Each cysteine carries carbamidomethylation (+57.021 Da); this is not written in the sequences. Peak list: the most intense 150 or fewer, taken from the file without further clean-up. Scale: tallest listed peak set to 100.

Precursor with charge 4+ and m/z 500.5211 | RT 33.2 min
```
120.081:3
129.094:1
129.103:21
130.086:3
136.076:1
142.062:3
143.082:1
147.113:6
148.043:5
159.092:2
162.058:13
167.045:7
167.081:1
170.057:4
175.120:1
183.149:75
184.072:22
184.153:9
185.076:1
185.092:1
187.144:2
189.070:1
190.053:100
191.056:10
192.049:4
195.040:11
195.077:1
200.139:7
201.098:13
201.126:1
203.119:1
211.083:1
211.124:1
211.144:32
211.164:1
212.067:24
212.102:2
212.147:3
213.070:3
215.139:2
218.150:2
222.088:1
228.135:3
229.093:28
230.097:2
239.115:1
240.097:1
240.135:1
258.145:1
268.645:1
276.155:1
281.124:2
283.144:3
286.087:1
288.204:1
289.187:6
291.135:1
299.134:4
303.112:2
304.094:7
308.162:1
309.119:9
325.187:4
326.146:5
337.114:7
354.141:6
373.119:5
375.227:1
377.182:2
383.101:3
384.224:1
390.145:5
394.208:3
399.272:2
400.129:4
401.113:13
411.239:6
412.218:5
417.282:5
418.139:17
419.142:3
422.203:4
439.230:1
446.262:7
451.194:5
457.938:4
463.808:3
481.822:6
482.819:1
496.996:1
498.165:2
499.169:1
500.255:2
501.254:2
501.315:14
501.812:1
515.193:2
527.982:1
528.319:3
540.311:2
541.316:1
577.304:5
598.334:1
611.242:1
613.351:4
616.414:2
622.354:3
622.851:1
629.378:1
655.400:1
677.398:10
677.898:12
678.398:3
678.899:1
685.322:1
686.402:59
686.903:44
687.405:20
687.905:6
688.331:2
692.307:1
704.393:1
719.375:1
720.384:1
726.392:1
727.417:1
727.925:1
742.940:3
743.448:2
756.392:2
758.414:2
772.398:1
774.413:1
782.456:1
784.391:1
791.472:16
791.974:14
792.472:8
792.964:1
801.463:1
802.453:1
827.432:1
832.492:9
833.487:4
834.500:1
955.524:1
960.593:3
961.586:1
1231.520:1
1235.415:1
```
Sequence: (+42.01)-M(+15.99)NNPIPSNLKSEAKKAAK (prob. 99%)
Mods: acetylation on the N-terminus and oxidation on M1; Formula: C85H147N25O28S; Precursor mass error: -0.8 ppm; Cleavages seen: 12 of 17; Protein: SH3 domain-containing YSC84-like protein 1 (SH3YL1, Q96HL8); Species: Homo sapiens; Order not shown by the fragments: P6-L9, S11-E12, A13-K14
Annotated peaks:
y1-H2O 129.103
y1-NH3 130.086
internal-AA 143.082
y1 147.113
a1 162.058
internal-PS-H2O 167.081
internal-PI-CO 183.149
internal-PI-CO iso1 184.153
internal-PS 185.092
b1 190.053
b1 iso1 191.056
y2-H2O 200.139
internal-NN-CO 201.098
y2-NH3 201.126
internal-PI 211.144
internal-NP 212.102
y2 218.150
internal-NL 228.135
internal-NN 229.093
internal-NN iso1 230.097
b2-CH4SO 240.097
internal-PSN-H2O 281.124
b2-H2O 286.087
y3 289.187
internal-PSN 299.134
b2 304.094
internal-NPI 325.187
internal-NNP 326.146
b3-CH4SO 354.141
a3 390.145
y4-H2O 399.272
b3-H2O 400.129
b3-NH3 401.113
internal-IPSN 412.218
y4 417.282
b3 418.139
b3 iso1 419.142
internal-NNPI 439.230
b4-CH4SO 451.194
y13 3+ 457.938
b4-NH3 498.165
b4-NH3 iso1 499.169
b4 515.193
y15 3+ 527.982
internal-PSNLK 540.311
internal-PSNLK iso1 541.316
b5-NH3 611.242
y6 616.414
internal-PIPSNL 622.354
y13-H2O 2+ 677.398
y13-NH3 2+ 677.898
y13-NH3 2+ iso1 678.398
y13-NH3 2+ iso2 678.899
y13 2+ 686.402
y13 2+ iso1 686.903
y13 2+ iso2 687.405
y13 2+ iso3 687.905
y14 2+ 742.940
y14 2+ iso1 743.448
y15-H2O 2+ 782.456
y15 2+ 791.472
y15 2+ iso1 791.974
y15 2+ iso2 792.472
y8 832.492
y9 960.593

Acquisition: Sample species: Homo sapiens. For digestion, trypsin was used. Acquired with HCD fragmentation.